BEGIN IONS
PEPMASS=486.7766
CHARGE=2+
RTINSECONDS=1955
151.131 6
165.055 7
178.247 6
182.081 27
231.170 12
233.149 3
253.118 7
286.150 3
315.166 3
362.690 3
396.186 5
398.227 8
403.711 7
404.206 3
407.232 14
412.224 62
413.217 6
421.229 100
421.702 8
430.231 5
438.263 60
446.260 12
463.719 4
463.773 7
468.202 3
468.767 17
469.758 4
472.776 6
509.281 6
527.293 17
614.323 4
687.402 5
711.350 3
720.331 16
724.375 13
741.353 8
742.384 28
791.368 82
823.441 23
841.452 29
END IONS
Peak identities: [(231.170, "y2 +VL"), (446.260, "y4 +SQ"), (687.402, "y6 +LQ"), (286.150, "b2 +ER"), (527.293, "b4 +LQ"), (614.323, "b5 +S"), (742.384, "b6 +Q"), (841.452, "b7 +V"), (421.229, "b7++"), (509.281, "b4-H2O"), (724.375, "b6-H2O"), (362.690, "b6-H2O++"), (823.441, "b7-H2O"), (412.224, "b7-H2O++"), (315.166, "int SQV")]
Shortlist:
1. ERLQSQVL - confident
Modified residues: none
Elemental formula: C41H73N13O14
Calculated monoisotopic mass: 971.5400 Da
Intensity explained: 50%
Bond coverage: 5 of 7
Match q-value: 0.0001
Source protein: NADH dehydrogenase [ubiquinone] 1 alpha subcomplex assembly factor 3 (NDUFAF3, Q9BU61)
Location: 124-131
Precursor neutral mass: 971.539 Da
Order taken from the database: E1-R2, L3-Q4

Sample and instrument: Organism: Homo sapiens. Recorded for this sample: material: CD34-enriched hematopoietic progenitor cells from mobilized blood; clinical group: benign (no hematological malignancy); extract: HLA class I peptides (W6/32 immunoaffinity); method: nano-LC-MS/MS, Orbitrap Fusion Lumos, CID, positive. No protease step here; the peptides were measured undigested. Precursors were fragmented using CID.